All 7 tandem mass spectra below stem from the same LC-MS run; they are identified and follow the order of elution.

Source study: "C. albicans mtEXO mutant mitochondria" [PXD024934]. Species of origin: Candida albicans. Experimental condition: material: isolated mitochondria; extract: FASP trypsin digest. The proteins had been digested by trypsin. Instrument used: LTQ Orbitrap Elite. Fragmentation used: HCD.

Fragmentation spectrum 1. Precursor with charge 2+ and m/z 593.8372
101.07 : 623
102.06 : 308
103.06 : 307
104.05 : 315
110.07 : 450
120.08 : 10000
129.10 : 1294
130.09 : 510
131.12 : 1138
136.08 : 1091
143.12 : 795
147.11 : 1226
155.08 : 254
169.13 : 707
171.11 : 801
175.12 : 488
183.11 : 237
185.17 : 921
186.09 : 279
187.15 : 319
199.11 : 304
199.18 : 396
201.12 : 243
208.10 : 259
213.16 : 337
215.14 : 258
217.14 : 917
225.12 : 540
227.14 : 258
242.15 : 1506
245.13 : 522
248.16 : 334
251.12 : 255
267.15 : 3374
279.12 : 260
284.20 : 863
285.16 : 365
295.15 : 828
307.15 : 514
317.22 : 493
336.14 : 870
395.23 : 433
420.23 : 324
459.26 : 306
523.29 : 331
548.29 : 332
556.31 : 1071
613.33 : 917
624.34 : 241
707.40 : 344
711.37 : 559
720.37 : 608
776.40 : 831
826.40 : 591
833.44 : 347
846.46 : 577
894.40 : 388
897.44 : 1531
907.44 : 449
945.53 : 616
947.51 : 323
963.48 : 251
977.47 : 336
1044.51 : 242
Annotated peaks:
y1	147.11
y2	307.15
y3	420.23
y4	548.29
y7	846.46
y8	945.53
b2	242.15
y1-H2O	129.10
y1-NH3	130.09
b2-NH3	225.12
Q immonium	101.07
Top hit: LQVGQIQLC[Carbamidomethyl]K - 0.90
Error: +4.9 ppm; Protein's organism: Candida albicans; Observed mass: 1185.660 Da

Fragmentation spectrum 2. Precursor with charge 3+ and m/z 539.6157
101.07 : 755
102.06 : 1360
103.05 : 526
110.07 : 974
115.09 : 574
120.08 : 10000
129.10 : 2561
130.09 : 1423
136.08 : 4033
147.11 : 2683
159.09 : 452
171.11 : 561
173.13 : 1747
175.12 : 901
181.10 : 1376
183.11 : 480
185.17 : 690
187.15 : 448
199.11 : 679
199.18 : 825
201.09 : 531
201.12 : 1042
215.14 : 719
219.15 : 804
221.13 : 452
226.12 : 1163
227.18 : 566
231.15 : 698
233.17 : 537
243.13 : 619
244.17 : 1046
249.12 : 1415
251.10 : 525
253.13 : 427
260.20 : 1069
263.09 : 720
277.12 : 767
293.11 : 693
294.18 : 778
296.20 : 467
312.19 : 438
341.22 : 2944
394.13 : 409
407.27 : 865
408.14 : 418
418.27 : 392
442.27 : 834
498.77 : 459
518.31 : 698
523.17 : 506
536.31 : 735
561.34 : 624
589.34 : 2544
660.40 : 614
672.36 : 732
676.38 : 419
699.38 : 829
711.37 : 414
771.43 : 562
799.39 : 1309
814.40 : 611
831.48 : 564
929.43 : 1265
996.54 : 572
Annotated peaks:
y1	147.11
y2	260.20
y3	407.27
y4	536.31
y5	699.38
y6	814.40
y7	929.43
b4	442.27
b5	589.34
y1-H2O	129.10
y1-NH3	130.09
a5	561.34
int(EA)	201.09
int(LE-CO)	215.14
int(LE)	243.13
int(EF-CO)	249.12
int(EF)	277.12
int(YE)	293.11
int(DDY)	394.13
int(DYE)	408.14
int(DDYE)	523.17
E immonium	102.06
F immonium	120.08
Y immonium	136.08
Top hit: KLEAFVDDYEFLK - 0.99
Error: +7.3 ppm; Protein's organism: Candida albicans; Observed mass: 1615.825 Da

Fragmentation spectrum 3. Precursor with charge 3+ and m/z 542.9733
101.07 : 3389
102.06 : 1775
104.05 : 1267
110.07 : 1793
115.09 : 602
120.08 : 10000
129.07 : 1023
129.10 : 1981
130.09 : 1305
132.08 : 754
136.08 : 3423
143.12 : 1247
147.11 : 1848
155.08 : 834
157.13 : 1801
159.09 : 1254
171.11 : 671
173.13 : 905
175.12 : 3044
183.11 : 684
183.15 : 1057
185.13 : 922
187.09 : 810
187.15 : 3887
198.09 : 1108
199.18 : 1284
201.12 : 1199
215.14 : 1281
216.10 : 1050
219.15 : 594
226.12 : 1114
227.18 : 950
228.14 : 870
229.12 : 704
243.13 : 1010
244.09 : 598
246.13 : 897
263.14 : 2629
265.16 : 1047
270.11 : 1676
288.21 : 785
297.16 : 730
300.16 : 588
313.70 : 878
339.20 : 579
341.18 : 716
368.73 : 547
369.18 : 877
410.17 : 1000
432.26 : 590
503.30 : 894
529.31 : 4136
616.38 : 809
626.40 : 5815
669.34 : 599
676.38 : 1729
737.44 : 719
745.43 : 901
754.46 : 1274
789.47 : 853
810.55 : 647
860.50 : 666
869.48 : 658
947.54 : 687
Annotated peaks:
y1	175.12
y2	288.21
y5	626.40
y5²⁺	313.70
y6	754.46
b2	129.07
y6-NH3	737.44
a2	101.07
int(DAL)	300.16
int(PQL)	339.20
F immonium	120.08
Top hit: GAQDALAFVQPQLLR - 0.90
Error: +5.6 ppm; Protein's organism: Candida albicans; Observed mass: 1625.898 Da

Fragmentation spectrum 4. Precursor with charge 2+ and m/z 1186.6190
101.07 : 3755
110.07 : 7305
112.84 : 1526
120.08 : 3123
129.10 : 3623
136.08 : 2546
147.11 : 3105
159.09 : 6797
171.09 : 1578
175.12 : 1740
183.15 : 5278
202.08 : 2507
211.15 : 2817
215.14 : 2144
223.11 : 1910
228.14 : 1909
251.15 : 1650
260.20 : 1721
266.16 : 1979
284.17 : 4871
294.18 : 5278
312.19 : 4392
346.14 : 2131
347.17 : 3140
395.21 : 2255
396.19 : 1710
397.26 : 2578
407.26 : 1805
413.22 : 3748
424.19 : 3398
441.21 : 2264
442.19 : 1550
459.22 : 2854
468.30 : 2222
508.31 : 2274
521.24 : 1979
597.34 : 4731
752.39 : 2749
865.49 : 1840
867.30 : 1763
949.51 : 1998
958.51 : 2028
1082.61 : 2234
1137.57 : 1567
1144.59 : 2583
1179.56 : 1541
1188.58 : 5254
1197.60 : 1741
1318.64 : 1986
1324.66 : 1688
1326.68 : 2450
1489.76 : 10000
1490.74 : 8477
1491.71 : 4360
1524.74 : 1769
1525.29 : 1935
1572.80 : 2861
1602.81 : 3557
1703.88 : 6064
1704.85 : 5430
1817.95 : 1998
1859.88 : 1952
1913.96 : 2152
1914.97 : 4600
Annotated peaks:
y1	147.11
y2	284.17
y3	397.26
y4	468.30
y5	597.34
y9	1082.61
y11	1326.68
y12	1489.76
y14	1703.88
b5	459.22
y1-H2O	129.10
y2-H2O	266.16
b5-H2O	441.21
b5-NH3	442.19
b8-H2O	752.39
b9-H2O	865.49
int(PIT-H2O)	294.18
int(PIT)	312.19
int(GSSN)	346.14
Q immonium	101.07
H immonium	110.07
Y immonium	136.08
Top hit: IGSSNPITIYEDQMLIEALHK - 0.99
Error: +5.9 ppm; Protein's organism: Candida albicans; Observed mass: 2371.223 Da

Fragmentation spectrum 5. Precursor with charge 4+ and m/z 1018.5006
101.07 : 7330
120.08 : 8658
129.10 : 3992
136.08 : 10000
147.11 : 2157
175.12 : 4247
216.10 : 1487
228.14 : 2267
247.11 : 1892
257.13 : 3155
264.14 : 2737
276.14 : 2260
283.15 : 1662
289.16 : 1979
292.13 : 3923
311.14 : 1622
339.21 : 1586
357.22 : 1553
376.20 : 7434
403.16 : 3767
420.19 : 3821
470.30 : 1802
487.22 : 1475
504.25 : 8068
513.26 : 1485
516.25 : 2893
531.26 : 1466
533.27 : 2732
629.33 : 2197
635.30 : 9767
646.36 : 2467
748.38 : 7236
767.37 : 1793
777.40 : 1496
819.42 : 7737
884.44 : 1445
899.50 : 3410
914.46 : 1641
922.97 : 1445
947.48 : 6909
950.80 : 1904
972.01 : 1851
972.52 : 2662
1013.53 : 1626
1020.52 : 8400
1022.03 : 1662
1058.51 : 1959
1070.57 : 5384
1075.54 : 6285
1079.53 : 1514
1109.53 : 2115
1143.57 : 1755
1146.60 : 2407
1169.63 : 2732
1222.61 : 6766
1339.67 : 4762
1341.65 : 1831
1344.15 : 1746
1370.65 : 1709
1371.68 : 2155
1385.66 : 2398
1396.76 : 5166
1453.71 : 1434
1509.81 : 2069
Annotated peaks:
y1	175.12
y2	289.16
y3	376.20
y4	504.25
y5	635.30
y6	748.38
y7	819.42
y8	947.48
y9	1075.54
y10	1222.61
y11	1385.66
b2	292.13
b3	420.19
b4	533.27
b5	646.36
b17²⁺	972.01
b20²⁺	1143.57
y9-NH3	1058.51
b3-NH3	403.16
b4-NH3	516.25
b5-NH3	629.33
a1	101.07
a2	264.14
int(SQ)	216.10
int(QQ)	257.13
int(FQ)	276.14
int(YF-CO)	283.15
int(YF)	311.14
F immonium	120.08
Y immonium	136.08
Top hit: QYQIIKPDATDEEIKAVVEDGSQQYFQQALMQSNR - 0.99
Error: +1.0 ppm; Protein's organism: Candida albicans; Observed mass: 4069.973 Da

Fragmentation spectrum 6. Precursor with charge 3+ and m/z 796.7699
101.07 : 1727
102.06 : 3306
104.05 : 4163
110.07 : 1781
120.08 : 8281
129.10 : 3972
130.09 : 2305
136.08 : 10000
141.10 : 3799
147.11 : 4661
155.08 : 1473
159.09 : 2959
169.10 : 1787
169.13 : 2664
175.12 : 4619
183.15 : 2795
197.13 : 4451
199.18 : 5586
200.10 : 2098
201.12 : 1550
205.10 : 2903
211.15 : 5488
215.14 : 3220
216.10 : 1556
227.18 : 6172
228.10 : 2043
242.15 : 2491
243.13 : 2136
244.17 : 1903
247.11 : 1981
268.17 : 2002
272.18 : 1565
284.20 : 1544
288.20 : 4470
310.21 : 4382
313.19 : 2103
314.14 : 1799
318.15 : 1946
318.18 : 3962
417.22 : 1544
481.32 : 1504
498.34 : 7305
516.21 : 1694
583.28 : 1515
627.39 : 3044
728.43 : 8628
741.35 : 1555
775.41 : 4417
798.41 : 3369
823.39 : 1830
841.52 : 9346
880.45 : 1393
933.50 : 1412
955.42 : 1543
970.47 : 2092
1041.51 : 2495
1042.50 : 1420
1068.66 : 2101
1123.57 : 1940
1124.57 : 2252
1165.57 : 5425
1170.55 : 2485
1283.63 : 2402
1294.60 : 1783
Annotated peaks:
y1	175.12
y2	288.20
y4	498.34
y5	627.39
y6	728.43
y7	841.52
y17²⁺	933.50
b2	227.18
b3	284.20
y4-NH3	481.32
a2	199.18
int(GAA)	200.10
int(LGA)	242.15
int(LGAA)	313.19
int(PGY)	318.15
int(PGYV)	417.22
E immonium	102.06
Y immonium	136.08
Top hit: LLGAAPGYVGYEEGGILTEPLIR - 0.90
Error: +5.9 ppm; Protein's organism: Candida albicans; Observed mass: 2387.288 Da

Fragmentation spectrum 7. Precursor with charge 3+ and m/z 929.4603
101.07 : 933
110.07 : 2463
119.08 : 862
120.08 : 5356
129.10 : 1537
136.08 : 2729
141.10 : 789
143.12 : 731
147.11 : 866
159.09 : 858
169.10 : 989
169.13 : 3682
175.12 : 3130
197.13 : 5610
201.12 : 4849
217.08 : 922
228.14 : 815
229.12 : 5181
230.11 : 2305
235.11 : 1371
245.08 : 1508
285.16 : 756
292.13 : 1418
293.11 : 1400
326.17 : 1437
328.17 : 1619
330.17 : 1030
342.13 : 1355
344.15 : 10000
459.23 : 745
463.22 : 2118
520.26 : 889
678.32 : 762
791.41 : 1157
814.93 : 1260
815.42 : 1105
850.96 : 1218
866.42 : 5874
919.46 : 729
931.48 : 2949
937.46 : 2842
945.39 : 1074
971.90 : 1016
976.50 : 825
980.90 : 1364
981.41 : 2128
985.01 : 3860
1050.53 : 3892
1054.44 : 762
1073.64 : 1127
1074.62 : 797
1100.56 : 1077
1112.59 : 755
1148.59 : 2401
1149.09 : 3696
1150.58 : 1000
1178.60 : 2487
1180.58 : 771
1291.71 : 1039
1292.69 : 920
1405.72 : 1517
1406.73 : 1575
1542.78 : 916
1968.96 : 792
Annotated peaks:
y1	175.12
y7	866.42
y8	937.46
y9	1050.53
y10	1178.60
y12	1405.72
y13	1542.78
y17²⁺	985.01
y20²⁺	1148.59
b2	229.12
b3	344.15
y8-H2O	919.46
y17-NH3²⁺	976.50
a2	201.12
int(AP-CO)	141.10
int(AP)	169.10
int(PV-CO)	169.13
int(PV)	197.13
int(ED-CO)	217.08
int(NI)	228.14
int(ED)	245.08
int(PVE)	326.17
int(PVM)	328.17
int(VET)	330.17
int(DFPV)	459.23
int(PVETHN)	678.32
Q immonium	101.07
H immonium	110.07
F immonium	120.08
y20²⁺ 13C	1149.09
y12 13C	1406.73
Top hit: VEDFPVMPVETHNIQLAPANFFDR - 0.90
Error: +2.0 ppm; Protein's organism: Candida albicans; Observed mass: 2785.359 Da